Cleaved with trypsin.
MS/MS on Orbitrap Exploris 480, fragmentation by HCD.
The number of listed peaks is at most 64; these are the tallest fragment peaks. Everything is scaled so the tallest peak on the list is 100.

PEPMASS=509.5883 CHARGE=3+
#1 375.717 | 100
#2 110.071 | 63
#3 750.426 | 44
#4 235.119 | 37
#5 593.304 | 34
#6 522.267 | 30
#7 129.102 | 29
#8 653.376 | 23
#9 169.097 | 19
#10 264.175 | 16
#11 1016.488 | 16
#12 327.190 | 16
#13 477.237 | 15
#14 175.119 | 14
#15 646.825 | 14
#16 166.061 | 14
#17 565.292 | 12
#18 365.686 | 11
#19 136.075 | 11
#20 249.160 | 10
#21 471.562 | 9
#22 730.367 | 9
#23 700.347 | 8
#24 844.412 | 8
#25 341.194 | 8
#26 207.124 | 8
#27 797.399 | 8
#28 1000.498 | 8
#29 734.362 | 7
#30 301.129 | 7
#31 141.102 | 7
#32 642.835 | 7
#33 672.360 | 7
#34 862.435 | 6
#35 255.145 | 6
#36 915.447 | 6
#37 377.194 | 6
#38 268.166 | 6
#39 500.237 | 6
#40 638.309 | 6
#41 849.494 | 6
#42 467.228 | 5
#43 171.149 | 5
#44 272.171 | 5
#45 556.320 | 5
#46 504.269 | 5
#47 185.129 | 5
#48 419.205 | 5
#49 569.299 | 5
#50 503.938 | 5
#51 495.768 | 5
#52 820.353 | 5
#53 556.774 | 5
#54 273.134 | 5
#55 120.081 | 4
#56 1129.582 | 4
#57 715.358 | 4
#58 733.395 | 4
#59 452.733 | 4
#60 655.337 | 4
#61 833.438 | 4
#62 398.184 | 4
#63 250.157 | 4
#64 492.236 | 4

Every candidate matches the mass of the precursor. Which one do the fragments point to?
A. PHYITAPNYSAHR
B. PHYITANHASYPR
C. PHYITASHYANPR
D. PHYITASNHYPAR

Option B, PHYITANHASYPR.

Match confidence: 99%
Explained peaks: 110.07 imm(H), 235.12 b2, 593.30 y5, 522.27 y4, 1016.49 y9, 477.24 y12+++, 175.12 y1, 646.83 y11++, 565.29 y10++, 365.69 y6++, 136.08 imm(Y), 730.37 y6, 844.41 y7, 207.12 a2, 797.40 b7, 301.13 int(HY), 255.15 y2-NH3, 915.45 y8, 377.19 y10+++, 500.24 y9-NH3++, 638.31 y11-NH3++, 272.17 y2, 556.77 y10-NH3++, 273.13 int(HY-CO), 1129.58 y10, 715.36 y12++, 398.18 b3